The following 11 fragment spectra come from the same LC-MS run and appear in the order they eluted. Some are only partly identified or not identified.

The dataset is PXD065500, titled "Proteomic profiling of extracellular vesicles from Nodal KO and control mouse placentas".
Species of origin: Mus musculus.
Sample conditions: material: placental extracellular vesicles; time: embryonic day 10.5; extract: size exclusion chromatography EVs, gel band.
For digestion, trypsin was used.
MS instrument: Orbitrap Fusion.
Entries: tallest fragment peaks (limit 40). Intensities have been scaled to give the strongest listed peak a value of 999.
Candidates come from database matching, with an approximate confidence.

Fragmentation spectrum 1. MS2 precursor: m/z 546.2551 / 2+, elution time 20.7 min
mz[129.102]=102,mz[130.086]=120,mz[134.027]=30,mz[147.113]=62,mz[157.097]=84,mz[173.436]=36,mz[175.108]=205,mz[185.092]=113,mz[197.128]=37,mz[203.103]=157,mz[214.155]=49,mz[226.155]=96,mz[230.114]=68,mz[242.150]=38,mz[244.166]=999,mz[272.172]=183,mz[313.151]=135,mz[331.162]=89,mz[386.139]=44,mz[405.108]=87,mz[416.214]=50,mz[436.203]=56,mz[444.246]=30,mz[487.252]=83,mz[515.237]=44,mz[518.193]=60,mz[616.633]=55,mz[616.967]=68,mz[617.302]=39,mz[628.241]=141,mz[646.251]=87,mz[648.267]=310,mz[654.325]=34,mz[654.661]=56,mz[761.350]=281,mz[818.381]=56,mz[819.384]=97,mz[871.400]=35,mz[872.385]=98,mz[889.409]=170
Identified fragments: y1 +K 147.113, y2 +P 244.166, y4 +GD 416.214, y5 +A 487.252, y6 +C[+58.0055] 648.267, y7 +I 761.350, y8 +Q 889.409, b2 +TT 203.103, b3 +Q 331.162, b4 +I 444.246, y1-H2O 129.102, y1-NH3 130.086, y2-H2O 226.155, y8-H2O 871.400, y8-NH3 872.385, y8-H2O++ 436.203, b2-H2O 185.092, b3-H2O 313.151, a2 175.108, QI-CO internal 214.155, TQ internal 230.114, QI internal 242.150, C[+58.0055]AGD internal 405.108
Suggested sequence: TTQIC[+58.0055]AGDPK 0.90

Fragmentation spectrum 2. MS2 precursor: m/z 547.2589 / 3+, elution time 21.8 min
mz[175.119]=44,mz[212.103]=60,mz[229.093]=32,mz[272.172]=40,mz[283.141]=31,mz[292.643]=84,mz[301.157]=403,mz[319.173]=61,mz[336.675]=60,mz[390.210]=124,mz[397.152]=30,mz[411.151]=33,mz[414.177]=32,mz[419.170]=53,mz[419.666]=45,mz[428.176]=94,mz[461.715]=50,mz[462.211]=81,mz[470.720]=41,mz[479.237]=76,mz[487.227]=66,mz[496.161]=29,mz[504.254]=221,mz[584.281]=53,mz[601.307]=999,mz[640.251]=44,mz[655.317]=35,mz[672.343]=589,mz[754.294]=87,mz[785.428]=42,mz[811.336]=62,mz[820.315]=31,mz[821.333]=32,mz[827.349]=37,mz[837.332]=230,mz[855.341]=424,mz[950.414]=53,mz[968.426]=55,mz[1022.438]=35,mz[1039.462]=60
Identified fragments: y1 +R 175.119, y3 +GS 319.173, y4 +A 390.210, y5 +N 504.254, y6 +P 601.307, y6++ 301.157, y7 +A 672.343, y7++ 336.675, y8 +I 785.428, b2 +NN 229.093, b4 +IH 479.237, b5 +C[+58.0055] 640.251, b6 +N 754.294, b7 +T 855.341, b7++ 428.176, b8 +I 968.426, b9 +A 1039.462, y5-NH3 487.227, y6-NH3 584.281, y6-NH3++ 292.643, y7-NH3 655.317, b4-NH3 462.211, b7-H2O 837.332, b7-H2O++ 419.170, b7-NH3++ 419.666, b8-H2O 950.414, b9-NH3 1022.438, a7 827.349, PN internal 212.103, APN internal 283.141
Suggested sequence: NNIHC[+58.0055]NTIAPNAGSR 0.90

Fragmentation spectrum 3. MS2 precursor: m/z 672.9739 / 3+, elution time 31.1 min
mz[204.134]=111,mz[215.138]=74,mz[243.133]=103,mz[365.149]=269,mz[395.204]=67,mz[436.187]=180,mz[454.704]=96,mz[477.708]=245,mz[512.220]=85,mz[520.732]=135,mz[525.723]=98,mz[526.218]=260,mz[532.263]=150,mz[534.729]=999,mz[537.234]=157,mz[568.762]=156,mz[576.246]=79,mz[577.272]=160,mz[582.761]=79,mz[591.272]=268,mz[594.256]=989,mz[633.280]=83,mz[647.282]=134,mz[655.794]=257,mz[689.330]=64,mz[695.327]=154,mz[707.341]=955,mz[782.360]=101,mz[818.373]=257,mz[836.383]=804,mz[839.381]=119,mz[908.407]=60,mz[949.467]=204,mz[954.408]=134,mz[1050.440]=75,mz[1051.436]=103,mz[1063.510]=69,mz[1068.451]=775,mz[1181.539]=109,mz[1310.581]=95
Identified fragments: y10 949.467, b6 577.272, b11 1068.451, b11-H2O 1050.440, b12-H2O 1181.539
Suggested sequence: SGSLMTGLM(ox)SSMSGALSVGMP 0.50; SGSLM(ox)TGLMSSMSGALSVGMP 0.10; SDQWRLM(ox)TFETTENDK 0.10

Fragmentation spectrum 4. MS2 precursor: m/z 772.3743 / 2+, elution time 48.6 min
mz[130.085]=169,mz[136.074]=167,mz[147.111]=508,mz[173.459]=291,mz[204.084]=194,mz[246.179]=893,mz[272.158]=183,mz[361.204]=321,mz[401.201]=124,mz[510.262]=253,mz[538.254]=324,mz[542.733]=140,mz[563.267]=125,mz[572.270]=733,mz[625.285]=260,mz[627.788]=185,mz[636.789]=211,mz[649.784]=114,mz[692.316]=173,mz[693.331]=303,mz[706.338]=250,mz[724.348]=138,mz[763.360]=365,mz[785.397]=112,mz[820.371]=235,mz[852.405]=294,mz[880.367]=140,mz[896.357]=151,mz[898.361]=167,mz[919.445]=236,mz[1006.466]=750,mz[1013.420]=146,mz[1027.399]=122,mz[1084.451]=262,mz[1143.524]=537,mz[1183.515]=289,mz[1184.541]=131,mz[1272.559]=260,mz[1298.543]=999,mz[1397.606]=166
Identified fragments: y1 +K 147.111, y2 +V 246.179, y3 +D 361.204, y6 +C[+58.0055]AV 692.316, y7 +Q 820.371, y8 +V 919.445, y9 +S 1006.466, y10 +H 1143.524, y10++ 572.270, y11 +E 1272.559, y11++ 636.789, y12++ +L 693.331, b3 +SAL 272.158, b4 +E 401.201, b5 +H 538.254, b6 +S 625.285, b7 +V 724.348, b8 +Q 852.405, b9 +C[+58.0055] 1013.420, b10 +A 1084.451, b10++ 542.733, b11 +V 1183.515, b12 +D 1298.543, b12++ 649.784, b13 +V 1397.606, y1-NH3 130.085, y10-H2O++ 563.267, y11-H2O++ 627.788, b7-H2O 706.338, a5 510.262, precursor-H2O++ 763.360
Suggested sequence: SALEHSVQC[+58.0055]AVDVK 0.90

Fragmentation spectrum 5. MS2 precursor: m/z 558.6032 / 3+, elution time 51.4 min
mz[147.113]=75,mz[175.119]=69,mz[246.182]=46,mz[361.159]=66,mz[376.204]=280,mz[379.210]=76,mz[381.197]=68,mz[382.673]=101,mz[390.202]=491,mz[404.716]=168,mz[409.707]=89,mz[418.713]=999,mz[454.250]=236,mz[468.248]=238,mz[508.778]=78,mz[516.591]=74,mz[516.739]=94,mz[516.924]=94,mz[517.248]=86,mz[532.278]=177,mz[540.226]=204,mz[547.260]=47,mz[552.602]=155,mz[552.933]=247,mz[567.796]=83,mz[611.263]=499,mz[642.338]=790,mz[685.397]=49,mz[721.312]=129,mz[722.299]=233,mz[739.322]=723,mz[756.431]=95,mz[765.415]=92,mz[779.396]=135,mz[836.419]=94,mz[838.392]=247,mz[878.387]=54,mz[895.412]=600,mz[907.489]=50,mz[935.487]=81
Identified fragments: y1 +R 175.119, y3 +FG 379.210, y4 +C[+58.0055] 540.226, y5 +A 611.263, y6 +Q 739.322, y7 +V 838.392, y8 +G 895.412, y9++ +H 516.739, b5 642.338, b6 +H 779.396, b6++ 390.202, b7 +G 836.419, b7++ 418.713, b8 +V 935.487, b8++ 468.248, b9++ +Q 532.278, b10++ +A 567.796, y6-NH3 722.299, y8-NH3 878.387, b6-H2O++ 381.197, b7-H2O++ 409.707, a8 907.489, precursor-H2O+++ 552.602, precursor-NH3+++ 552.933, y9++ iso1 517.248
Suggested sequence: RLWADHGVQAC[+58.0055]FGR 0.90

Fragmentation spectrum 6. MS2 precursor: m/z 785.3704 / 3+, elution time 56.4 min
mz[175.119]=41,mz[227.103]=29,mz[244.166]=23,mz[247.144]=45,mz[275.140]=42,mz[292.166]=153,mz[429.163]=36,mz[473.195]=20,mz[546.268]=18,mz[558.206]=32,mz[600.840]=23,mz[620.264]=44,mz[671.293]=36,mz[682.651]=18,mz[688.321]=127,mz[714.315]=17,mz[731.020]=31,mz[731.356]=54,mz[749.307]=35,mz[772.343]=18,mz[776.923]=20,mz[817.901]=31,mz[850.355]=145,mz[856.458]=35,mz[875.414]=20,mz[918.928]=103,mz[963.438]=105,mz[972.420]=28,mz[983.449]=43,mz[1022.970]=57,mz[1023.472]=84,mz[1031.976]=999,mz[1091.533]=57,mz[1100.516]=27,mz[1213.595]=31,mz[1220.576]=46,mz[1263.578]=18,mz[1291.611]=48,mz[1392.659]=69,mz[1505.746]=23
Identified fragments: y1 +R 175.119, y3 +C[+58.0055]H 473.195, y4 +F 620.264, y5 +E 749.307, y6 +T 850.355, y7 +I 963.438, y8 +K 1091.533, y8++ 546.268, y9 +E 1220.576, y10 +A 1291.611, y11 +T 1392.659, y12 +L 1505.746, y13++ +E 817.901, y14++ +D 875.414, y15++ +S 918.928, y16++ +E 983.449, y17++ +P 1031.976, y18+++ +K 731.020, b2 +YK 292.166, b11 1263.578, y11-NH3++ 688.321, y17-H2O++ 1022.970, y17-NH3++ 1023.472, b2-NH3 275.140, PE internal 227.103, PESD internal 429.163, PESDE internal 558.206, PESDEL internal 671.293, y18+++ iso1 731.356
Suggested sequence: YKPESDELTAEKITEFC[+58.0055]HR 0.90

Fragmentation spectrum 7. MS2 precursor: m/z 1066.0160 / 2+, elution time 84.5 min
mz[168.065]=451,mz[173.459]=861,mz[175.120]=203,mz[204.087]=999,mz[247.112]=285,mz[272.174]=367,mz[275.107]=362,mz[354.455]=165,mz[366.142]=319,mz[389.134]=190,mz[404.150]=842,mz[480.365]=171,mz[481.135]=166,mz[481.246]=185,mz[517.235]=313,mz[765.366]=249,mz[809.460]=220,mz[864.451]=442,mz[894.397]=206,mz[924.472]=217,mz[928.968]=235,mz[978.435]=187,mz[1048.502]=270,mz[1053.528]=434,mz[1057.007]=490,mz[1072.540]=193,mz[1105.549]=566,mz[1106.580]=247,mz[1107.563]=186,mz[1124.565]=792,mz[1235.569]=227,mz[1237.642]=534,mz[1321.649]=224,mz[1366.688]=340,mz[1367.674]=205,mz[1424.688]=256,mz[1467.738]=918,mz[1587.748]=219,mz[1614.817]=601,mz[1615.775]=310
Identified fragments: y6 809.460, y7 +D 924.472, y8 +E 1053.528, y9 +A 1124.565, y10 +L 1237.642, y11 +E 1366.688, y12 +T 1467.738, y13 +F 1614.817, y14++ +L 864.451, y15++ +E 928.968, b2 +C[+58.0055]L 275.107, b3 +E 404.150, b4 +L 517.235, b7 +FTE 894.397, a2 247.112, precursor-H2O++ 1057.007, y11 iso1 1367.674
Suggested sequence: C[+58.0055]LELFTELAEDKENYKK 0.90

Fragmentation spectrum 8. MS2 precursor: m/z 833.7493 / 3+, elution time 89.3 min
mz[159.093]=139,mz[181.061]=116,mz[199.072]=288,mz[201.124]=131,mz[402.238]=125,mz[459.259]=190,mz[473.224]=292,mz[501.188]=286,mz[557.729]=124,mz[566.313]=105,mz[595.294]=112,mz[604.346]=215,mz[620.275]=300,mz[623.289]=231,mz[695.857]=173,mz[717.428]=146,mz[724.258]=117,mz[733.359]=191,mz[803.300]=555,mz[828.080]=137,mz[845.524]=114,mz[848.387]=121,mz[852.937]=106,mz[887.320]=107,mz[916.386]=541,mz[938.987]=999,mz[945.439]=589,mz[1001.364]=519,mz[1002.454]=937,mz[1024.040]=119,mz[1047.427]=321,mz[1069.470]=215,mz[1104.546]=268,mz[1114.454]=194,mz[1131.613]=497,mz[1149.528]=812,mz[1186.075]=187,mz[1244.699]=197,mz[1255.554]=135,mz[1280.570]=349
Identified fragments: y5 604.346, y6 +I 717.428, y7 +K 845.524, y10 +GND 1131.613, y10++ 566.313, y11 +L 1244.699, y16++ 938.987, y18++ +GL 1024.040, y19++ +C[+58.0055] 1104.546, y20++ +Y 1186.075, b5 623.289, b9 1069.470, b10 +W 1255.554, y14-H2O++ 852.937, a5 595.294, precursor-NH3+++ 828.080, W immonium 159.093
Suggested sequence: KYC[+58.0055]GLPGEYWLGNDKISQLTR 0.90

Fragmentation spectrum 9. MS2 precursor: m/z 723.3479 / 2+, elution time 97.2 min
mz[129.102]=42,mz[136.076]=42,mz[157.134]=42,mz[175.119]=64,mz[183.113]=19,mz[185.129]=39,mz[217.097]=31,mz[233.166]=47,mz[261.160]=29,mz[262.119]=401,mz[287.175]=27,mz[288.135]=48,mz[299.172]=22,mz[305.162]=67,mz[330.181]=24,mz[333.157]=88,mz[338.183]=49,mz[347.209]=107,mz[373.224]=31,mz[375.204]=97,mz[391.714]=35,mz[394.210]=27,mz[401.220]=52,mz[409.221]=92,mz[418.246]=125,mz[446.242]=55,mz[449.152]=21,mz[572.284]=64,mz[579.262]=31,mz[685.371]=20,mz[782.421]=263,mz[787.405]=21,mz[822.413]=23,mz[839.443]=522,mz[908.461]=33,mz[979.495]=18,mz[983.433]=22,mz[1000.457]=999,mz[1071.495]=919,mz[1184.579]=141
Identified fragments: y1 +R 175.119, y2 +Y 338.183, y3 +A 409.221, y4 +Y 572.284, y5 +L 685.371, y6 +P 782.421, y6++ 391.714, y7 +G 839.443, y8 +C[+58.0055] 1000.457, y9 +A 1071.495, y10 +L 1184.579, b3 +GGF 262.119, b4 +L 375.204, b5 +A 446.242, y7-NH3 822.413, y8-NH3 983.433, a4 347.209, a5 418.246, LA-CO internal 157.134, LA internal 185.129, FL-CO internal 233.166, FL internal 261.160, Y immonium 136.076
Suggested sequence: GGFLAC[+58.0055]GPLYAYR 0.90

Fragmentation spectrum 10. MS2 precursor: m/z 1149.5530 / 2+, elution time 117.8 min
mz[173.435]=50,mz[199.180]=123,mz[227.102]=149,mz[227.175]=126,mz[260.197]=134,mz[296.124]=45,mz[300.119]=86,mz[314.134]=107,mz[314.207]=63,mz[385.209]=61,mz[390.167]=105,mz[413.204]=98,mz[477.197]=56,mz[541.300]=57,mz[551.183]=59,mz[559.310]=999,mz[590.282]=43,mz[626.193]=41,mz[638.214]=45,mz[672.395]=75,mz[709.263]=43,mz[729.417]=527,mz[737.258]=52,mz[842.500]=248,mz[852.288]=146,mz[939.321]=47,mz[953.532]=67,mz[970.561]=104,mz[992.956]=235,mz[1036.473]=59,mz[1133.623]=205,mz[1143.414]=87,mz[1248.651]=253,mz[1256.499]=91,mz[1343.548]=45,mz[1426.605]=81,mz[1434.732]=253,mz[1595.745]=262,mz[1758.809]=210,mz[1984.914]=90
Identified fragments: y2 +IK 260.197, y5 +PSD 559.310, y6 +L 672.395, y7 +G 729.417, y8 +I 842.500, y9 +Q 970.561, y10 +Y 1133.623, y11 +D 1248.651, y12 +W 1434.732, y13 +C[+58.0055] 1595.745, y14 +Y 1758.809, y16 +PE 1984.914, y16++ 992.956, y17++ +S 1036.473, b2 +IL 227.175, b3 +S 314.207, y5-H2O 541.300, y9-NH3 953.532, a2 199.180, PE internal 227.102, SPE-H2O internal 296.124, PSD internal 300.119, SPE internal 314.134, PEY internal 390.167, LPSD internal 413.204, SPEY internal 477.197, PEYC[+58.0055] internal 551.183, YC[+58.0055]WD internal 626.193, PEYC[+58.0055]W internal 737.258, PEYC[+58.0055]WD internal 852.288
Suggested sequence: ILSPEYC[+58.0055]WDYQIGLPSDIK 0.90

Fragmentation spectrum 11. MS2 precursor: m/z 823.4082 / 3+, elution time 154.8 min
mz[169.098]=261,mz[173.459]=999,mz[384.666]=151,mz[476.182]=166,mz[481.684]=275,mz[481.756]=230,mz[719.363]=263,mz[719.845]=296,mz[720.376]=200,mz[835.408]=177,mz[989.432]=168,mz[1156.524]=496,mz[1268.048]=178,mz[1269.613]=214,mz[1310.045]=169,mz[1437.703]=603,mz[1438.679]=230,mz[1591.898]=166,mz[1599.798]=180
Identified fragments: y6 720.376, y9 +C[+58.0055]QF 1156.524, y10 +I 1269.613, y12 +PA 1437.703, y12++ 719.363, b4 476.182, b7 +IVF 835.408
Suggested sequence: SMEQIVFPVPAIC[+58.0055]QFLTEETK 0.90